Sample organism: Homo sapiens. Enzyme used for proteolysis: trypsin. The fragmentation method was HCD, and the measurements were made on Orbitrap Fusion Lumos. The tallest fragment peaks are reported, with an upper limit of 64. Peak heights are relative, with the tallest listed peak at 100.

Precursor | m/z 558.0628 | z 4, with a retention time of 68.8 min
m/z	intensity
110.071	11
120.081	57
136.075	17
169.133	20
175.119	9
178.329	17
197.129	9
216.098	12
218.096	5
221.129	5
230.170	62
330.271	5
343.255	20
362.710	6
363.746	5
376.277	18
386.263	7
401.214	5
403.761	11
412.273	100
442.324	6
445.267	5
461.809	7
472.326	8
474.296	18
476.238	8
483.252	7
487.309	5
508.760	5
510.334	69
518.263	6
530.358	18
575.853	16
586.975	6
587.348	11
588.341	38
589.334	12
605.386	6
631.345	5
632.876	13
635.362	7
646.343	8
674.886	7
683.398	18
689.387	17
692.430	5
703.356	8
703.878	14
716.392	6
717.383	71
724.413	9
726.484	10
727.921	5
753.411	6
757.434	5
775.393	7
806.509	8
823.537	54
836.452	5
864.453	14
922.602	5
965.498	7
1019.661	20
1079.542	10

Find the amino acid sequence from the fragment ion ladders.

In neutral form, the 4+ precursor at m/z 558.0628 has a mass of 2228.222 Da.

We read the y series from the C-terminus, starting from water plus a proton (19.018):
y1 175.119: +156.101 = R
y? 726.484: +551.365 = a gap, not read here
y? 823.537: +97.053 = P
y? 922.602: +99.065 = V
y? 1019.661: +97.059 = P
MH+ minus the last y ion: 1209.57 = a gap, not read here

b series read N-terminus first; origin at a proton (1.007):
b1 343.255: +342.248 = L/I with the terminal +229.16
b2 474.296: +131.041 = M
b3 588.341: +114.045 = N
b4 717.383: +129.042 = E
b5 864.453: +147.070 = F
b6 965.498: +101.045 = T
b7 1079.542: +114.044 = N

Joining the ladders at b 1079.542 and y 1019.661: 131.03 = M

Together the steps give [+229.1629]-LMNEFTNMPVP[551.365]R, with each open stretch written as its mass. Leu and Ile weigh the same, so both are written L.

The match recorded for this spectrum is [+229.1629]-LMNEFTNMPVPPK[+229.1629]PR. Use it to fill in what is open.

551.365: PK[+229.1629]P, 551.363 by calculation
Total: 2228.222 Da calculated, 2228.222 Da from the precursor.

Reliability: 0.99
Assignments: 175.119 y1, 726.484 y4, 363.746 y4^2, 823.537 y5, 412.273 y5^2, 922.602 y6, 461.809 y6^2, 1019.661 y7, 510.334 y7^2, 575.853 y8^2, 632.876 y9^2, 683.398 y10^2, 343.255 b1, 474.296 b2, 588.341 b3, 717.383 b4, 864.453 b5, 965.498 b6, 1079.542 b7, 806.509 y5-NH3, 403.761 y5-NH3^2, 674.886 y10-NH3^2, 689.387 a4, 836.452 a5, 169.133 PV-CO internal, 197.129 PV internal, 216.098 TN internal, 120.081 F immonium, 230.170 tag ion